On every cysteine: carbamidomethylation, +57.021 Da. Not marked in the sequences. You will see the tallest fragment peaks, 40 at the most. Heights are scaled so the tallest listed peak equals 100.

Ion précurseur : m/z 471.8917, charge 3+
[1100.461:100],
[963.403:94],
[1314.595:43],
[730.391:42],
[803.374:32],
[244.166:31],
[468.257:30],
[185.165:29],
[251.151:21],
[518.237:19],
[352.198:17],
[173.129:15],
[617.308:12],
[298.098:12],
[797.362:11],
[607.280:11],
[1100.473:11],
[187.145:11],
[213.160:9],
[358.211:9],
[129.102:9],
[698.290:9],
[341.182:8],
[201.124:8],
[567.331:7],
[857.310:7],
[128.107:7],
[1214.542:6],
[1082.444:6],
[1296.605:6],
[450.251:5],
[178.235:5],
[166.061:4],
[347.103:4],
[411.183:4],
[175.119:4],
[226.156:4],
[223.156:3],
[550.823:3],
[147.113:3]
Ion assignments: 147.113 y1; 244.166 y2; 358.211 y3; 518.237 y4; 617.308 y5; 803.374 y7; 963.403 y8; 1100.461 y9; 607.280 y10++; 1314.595 y11; 201.124 b2; 797.362 b7; 129.102 y1-H2O; 226.156 y2-H2O; 341.182 y3-NH3; 1082.444 y9-H2O; 173.129 a2; 223.156 int(LH-CO); 251.151 int(LH); 298.098 int(HC); 347.103 int(CGE); 352.198 int(TLH); 411.183 int(LHC)
Potential peptides:
  VTLHCGEVCNPK (prob. 99%)
Modified residues: only the fixed ones
Formula: C58H96N18O19S2
Monoisotopic mass: 1412.6541 Da
Error: -0.6 ppm
Explained intensity: 71%
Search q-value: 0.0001
Organism: Trichoplusia ni

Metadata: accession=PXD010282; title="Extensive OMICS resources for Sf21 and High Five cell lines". Species listed for the study: Spodoptera frugiperda and Trichoplusia ni. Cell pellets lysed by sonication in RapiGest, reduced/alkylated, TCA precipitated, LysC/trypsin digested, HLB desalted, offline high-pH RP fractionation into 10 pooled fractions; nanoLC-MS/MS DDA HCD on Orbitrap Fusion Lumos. The sample: strain: High Five; material: cells; extract: tryptic peptides, high pH reversed-phase prefractionated; method: MaxQuant Andromeda peak list, HCD FTMS. The proteins underwent trypsin digestion. Peaks come from MaxQuant's processed lists, in which most multiply charged fragments are given as 1+.